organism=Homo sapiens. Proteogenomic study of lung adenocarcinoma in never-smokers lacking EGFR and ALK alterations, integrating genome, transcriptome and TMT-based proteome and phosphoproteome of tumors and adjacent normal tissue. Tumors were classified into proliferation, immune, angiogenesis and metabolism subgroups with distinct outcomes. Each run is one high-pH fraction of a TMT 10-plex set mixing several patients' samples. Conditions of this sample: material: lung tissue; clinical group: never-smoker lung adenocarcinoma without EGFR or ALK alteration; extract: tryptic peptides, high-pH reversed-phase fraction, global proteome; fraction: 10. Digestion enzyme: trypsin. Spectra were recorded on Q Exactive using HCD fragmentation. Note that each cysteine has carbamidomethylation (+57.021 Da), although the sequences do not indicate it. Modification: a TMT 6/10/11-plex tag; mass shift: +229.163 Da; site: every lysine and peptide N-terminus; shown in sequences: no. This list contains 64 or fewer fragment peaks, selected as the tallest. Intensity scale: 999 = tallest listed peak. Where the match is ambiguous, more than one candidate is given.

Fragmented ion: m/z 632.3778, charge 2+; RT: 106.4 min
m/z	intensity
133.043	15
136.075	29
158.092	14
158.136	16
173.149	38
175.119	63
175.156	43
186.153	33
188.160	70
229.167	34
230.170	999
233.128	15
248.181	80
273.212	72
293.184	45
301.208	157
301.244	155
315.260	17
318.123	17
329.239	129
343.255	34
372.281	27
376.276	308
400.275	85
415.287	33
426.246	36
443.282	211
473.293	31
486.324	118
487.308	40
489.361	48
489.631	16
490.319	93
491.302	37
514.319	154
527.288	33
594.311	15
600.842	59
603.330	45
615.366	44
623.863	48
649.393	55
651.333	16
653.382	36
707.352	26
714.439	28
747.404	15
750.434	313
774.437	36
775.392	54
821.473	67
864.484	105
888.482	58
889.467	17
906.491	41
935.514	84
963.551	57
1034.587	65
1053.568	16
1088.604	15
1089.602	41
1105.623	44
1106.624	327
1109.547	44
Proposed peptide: VNAPYNK
Reliability: probable
Monoisotopic mass: 1262.7389 Da
Mass error: +1.7 ppm
Bond coverage: 6 of 6
Precursor neutral mass: 1262.741 Da
Order not shown by the fragments: none
Fragment assignments: 136.08 immonium Y; 230.17 whole tag; 301.24 a(1); 329.24 b(1); 376.28 y(1); 415.29 a(2); 443.28 b(2); 473.29 y(2)-NH3; 486.32 a(3); 490.32 y(2); 514.32 b(3); 623.86 prec-NH3^2; 653.38 y(3); 750.43 y(4); 774.44 b(5); 821.47 y(5); 888.48 b(6); 935.51 y(6)
Apparently also in the isolation window: AVSQCLK/2 at m/z 632.38, with 400.28 b(2); 487.31 b(3); 489.36 y(2); 615.37 b(4); 649.39 y(3); 775.39 b(5); 864.48 y(5); 963.55 y(6)